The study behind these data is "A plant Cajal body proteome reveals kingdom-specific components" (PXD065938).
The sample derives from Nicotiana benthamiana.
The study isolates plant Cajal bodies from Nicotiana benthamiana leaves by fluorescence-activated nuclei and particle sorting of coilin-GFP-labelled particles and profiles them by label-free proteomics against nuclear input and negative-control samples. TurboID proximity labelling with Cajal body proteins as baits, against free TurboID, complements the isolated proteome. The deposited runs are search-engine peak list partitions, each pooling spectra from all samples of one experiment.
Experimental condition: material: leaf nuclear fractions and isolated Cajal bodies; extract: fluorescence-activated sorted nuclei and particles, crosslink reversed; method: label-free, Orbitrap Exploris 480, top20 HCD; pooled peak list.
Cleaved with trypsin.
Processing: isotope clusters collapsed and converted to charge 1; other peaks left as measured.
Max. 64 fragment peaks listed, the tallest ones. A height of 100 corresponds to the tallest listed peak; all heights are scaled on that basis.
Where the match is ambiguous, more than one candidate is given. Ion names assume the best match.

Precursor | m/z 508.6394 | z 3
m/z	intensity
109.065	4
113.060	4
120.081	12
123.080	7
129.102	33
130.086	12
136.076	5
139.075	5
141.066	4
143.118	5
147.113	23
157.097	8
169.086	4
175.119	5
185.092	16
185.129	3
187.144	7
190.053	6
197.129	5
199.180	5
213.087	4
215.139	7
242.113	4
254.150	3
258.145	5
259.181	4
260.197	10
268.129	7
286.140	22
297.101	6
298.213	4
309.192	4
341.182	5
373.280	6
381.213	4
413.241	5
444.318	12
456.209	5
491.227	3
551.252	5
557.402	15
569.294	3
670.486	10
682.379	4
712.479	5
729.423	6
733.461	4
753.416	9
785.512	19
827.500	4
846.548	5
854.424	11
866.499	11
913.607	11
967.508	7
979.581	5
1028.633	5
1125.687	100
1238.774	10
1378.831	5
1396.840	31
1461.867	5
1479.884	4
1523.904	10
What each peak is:
147.113 y1
260.197 y2
373.280 y3
187.144 y3^2
444.318 y4
557.402 y5
670.486 y6
785.512 y7
913.607 y8
1028.633 y9
1125.687 y10
1238.774 y11
1396.840 y13
185.092 b2
286.140 b3
854.424 b8
967.508 b9
129.102 y1-18
130.086 y1-17
1378.831 y13-18
268.129 b3-18
381.213 b4-18
157.097 a2
258.145 a3
1523.904 parent
185.129 internal LA
197.129 internal TI-18
213.087 internal PD
215.139 internal TI
298.213 internal ILA
341.182 internal PDK
413.241 internal DILA
456.209 internal PDKD
569.294 internal PDKDI
682.379 internal PDKDIL
Best hit: [Delta:H(2)C(2)]-TGTIPDKDILALIK
Confidence: medium, 80%
Competing matches: something else (very low, 20%)